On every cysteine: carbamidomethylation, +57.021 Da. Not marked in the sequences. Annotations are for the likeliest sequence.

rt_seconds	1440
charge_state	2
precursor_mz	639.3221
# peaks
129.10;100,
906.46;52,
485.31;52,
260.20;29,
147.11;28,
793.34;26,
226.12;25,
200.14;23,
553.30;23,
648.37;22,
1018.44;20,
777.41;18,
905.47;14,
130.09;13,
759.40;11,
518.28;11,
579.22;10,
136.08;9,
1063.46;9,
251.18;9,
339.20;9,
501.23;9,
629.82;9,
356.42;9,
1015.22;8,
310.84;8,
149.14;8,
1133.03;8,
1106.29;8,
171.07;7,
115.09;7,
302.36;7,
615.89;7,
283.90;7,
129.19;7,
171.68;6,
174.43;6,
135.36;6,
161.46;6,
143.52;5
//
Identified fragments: 147.11 (y1) | 260.20 (y2) | 485.31 (y4) | 648.37 (y5) | 777.41 (y6) | 906.46 (y7) | 553.30 (y9²⁺) | 501.23 (b5) | 793.34 (b7) | 1018.44 (b9) | 129.10 (y1-H2O) | 130.09 (y1-NH3) | 200.14 (int(AK)) | 226.12 (int(PQ)) | 339.20 (int(PQI)) | 136.08 (imm Y)
Best match: GDAKEQ[+0.9840]YPQIK 0.99
Modified residues: deamidation on Q6
Mass error: -0.2 ppm
Share of listed intensity explained: 70%
Protein: Outer membrane transport energization protein ExbD (Fjoh_0492, A5FMP3)
Location: 173-183
Taxon: Flavobacterium johnsoniae
Precursor neutral mass: 1276.630 Da

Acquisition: Biological source: Flavobacterium johnsoniae UW101. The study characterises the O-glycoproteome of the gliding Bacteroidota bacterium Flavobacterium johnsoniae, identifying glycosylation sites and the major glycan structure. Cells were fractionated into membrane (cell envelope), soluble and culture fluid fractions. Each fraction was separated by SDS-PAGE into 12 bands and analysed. Recorded for this sample: strain: UW101; extract: SDS-PAGE gel bands, trypsin digest. The proteins underwent trypsin digestion. Measurements were performed with Orbitrap Fusion Lumos as the instrument.